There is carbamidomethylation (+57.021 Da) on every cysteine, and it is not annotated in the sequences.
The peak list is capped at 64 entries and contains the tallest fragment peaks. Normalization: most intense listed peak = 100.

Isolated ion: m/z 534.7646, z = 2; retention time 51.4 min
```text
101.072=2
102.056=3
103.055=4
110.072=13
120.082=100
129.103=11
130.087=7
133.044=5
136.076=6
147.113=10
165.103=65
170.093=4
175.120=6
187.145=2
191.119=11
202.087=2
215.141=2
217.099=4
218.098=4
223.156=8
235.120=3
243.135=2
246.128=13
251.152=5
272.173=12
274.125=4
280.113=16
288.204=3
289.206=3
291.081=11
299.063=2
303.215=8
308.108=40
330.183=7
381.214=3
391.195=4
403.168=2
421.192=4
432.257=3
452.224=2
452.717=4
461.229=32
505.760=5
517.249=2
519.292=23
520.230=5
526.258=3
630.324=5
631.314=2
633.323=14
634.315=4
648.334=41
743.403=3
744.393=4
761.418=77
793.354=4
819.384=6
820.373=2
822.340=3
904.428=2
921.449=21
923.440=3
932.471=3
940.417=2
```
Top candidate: FCLESERK
Posterior probability: 99%
Other candidates: none close
Modified residues: only the fixed ones
Molecular formula: C45H73N13O15S
Calculated mass: 1067.5070 Da
Mass error: +7.2 ppm
Matched intensity: 65%
Species: Homo sapiens
Observed mass: 1067.515 Da
Order taken from the database: none
What each peak is: 147.113 y1+; 303.215 y2+; 432.257 y3+; 519.292 y4+; 648.334 y5+; 761.418 y6+; 381.214 y6++; 921.449 y7+; 461.229 y7++; 308.108 b2+; 421.192 b3+; 129.103 y1-H2O+; 130.087 y1-NH3+; 630.324 y5-H2O+; 743.403 y6-H2O+; 744.393 y6-NH3+; 904.428 y7-NH3+; 452.224 y7-H2O++; 452.717 y7-NH3++; 280.113 a2+; 215.141 internal LE-CO; 243.135 internal LE; 246.128 internal CL-CO; 274.125 internal CL; 403.168 internal CLE; 102.056 immonium E; 120.082 immonium F; 133.044 immonium C(cam)

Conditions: Sample from Homo sapiens. The sample: material: cell line; clinical group: cervical cancer; strain: ME180. Proteolysis was carried out with trypsin. Fragmentation technique: HCD.